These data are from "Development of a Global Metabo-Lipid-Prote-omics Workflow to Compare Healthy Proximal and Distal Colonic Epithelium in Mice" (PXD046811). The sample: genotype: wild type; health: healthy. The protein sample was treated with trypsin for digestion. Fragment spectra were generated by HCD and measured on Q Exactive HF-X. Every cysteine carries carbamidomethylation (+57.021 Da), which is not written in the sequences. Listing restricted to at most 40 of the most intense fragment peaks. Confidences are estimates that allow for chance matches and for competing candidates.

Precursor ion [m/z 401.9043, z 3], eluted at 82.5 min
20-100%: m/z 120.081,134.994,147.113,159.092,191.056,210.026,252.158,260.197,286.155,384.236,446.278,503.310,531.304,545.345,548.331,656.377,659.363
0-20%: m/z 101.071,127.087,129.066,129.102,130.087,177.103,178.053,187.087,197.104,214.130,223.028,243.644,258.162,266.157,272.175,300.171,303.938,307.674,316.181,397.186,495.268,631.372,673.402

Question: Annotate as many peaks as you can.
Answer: y1 147.113, y2 260.197, y3 446.278, y4 545.345, y5 673.402, b2 214.130, b4 384.236, b5 531.304, b5^2 266.157, b6 659.363, y1-H2O 129.102, y1-NH3 130.087, y5-NH3 656.377, b2-NH3 197.104, a5 503.310, a6 631.372, VW-CO internal 258.162, WL-CO internal 272.175, VW internal 286.155, WL internal 300.171, imm(Q) 101.071, imm(F) 120.081, imm(W) 159.092

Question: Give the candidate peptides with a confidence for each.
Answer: {"GRLGFQVWLK": "secure, 99%"}

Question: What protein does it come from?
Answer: Transgelin (Tagln, P37804), residues 48 to 57.

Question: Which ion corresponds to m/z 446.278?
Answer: m/z 446.278 is assigned as y3, that is, the last 3 residues (WLK), charge 1+.

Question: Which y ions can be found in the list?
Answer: y1, y2, y3, y4 and y5.